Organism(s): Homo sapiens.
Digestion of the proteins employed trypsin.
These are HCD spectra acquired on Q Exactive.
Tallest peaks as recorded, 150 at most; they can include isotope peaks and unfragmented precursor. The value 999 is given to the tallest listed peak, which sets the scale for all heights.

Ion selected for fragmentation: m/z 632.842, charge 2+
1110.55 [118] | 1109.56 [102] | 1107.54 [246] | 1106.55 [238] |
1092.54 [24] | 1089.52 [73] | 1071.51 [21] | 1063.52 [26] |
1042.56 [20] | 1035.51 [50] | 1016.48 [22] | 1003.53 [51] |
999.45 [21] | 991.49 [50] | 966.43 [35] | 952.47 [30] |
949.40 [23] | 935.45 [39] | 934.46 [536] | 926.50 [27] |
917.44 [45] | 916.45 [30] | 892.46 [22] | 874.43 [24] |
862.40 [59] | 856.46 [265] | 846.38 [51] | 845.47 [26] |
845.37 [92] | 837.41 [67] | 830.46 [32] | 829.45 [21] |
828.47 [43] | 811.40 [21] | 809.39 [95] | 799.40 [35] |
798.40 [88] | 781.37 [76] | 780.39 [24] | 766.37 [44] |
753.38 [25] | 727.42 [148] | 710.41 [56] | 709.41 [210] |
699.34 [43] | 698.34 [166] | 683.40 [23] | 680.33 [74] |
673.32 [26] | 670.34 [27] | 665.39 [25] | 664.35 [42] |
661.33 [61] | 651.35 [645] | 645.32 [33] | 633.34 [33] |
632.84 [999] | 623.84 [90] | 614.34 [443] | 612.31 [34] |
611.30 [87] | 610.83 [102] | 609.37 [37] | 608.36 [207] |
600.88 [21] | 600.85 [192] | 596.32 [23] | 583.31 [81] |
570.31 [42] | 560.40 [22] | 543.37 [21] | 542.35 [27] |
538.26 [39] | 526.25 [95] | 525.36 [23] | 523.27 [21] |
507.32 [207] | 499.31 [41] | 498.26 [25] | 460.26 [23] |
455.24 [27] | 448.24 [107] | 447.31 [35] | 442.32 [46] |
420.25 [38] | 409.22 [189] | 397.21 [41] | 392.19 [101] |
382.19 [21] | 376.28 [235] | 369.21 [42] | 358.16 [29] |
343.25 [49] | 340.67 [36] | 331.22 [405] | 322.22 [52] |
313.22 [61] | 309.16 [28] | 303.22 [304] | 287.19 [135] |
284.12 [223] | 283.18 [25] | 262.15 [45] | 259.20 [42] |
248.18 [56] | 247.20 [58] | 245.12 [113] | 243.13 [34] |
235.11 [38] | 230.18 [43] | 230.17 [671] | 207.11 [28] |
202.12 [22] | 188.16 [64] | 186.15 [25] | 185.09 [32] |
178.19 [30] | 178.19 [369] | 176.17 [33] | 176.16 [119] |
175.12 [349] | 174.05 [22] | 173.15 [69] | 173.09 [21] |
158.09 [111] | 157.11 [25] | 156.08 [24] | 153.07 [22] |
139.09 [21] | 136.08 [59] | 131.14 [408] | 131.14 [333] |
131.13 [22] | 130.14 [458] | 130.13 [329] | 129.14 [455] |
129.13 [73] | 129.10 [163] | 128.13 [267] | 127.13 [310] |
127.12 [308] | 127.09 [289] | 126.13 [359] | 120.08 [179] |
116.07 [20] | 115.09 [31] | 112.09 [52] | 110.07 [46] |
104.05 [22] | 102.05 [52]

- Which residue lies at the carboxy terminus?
  R (arginine).

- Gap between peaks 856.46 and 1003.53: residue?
  The residue matching the gap of 147.07 is phenylalanine (F), residue mass 147.07.

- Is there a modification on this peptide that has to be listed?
  Yes, list a TMT 6/10/11-plex tag on the N-terminus.

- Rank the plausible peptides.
  1. (tmt)-TPADLEFSR [high, 99%]

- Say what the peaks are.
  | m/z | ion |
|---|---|
| 102.05 | imm. E |
| 112.09 | imm. R-NH3 |
| 120.08 | imm. F |
| 126.13 | reporter ion |
| 127.12 | reporter ion |
| 127.13 | reporter ion |
| 128.13 | reporter ion |
| 129.13 | reporter ion |
| 129.14 | reporter ion |
| 130.13 | reporter ion |
| 130.14 | reporter ion |
| 131.13 | reporter ion |
| 131.14 | reporter ion |
| 131.14 | reporter ion |
| 157.11 | y1-H2O+ |
| 158.09 | y1-NH3+ |
| 175.12 | y1+ |
| 207.11 | FS-CO internal |
| 230.17 | tag ion |
| 235.11 | FS internal |
| 243.13 | LE internal |
| 245.12 | y2-NH3+ |
| 262.15 | y2+ |
| 284.12 | PAD internal |
| 303.22 | a1+ |
| 331.22 | b1+ |
| 358.16 | DLE internal |
| 392.19 | y3-NH3+ |
| 397.21 | PADL internal |
| 409.22 | y3+ |
| 499.31 | b3+ |
| 526.25 | PADLE internal |
| 538.26 | y4+ |
| 596.32 | b4-H2O+ |
| 614.34 | b4+ |
| 623.84 | precursor-H2O++ |
| 632.84 | precursor++ |
| 633.34 | precursor++ iso1 |
| 651.35 | y5+ |
| 673.32 | PADLEF internal |
| 709.41 | b5-H2O+ |
| 710.41 | b5-H2O+ iso1 |
| 727.42 | b5+ |
| 766.37 | y6+ |
| 828.47 | a6+ |
| 837.41 | y7+ |
| 856.46 | b6+ |
| 916.45 | y8-H2O+ |
| 917.44 | y8-NH3+ |
| 934.46 | y8+ |
| 1003.53 | b7+ |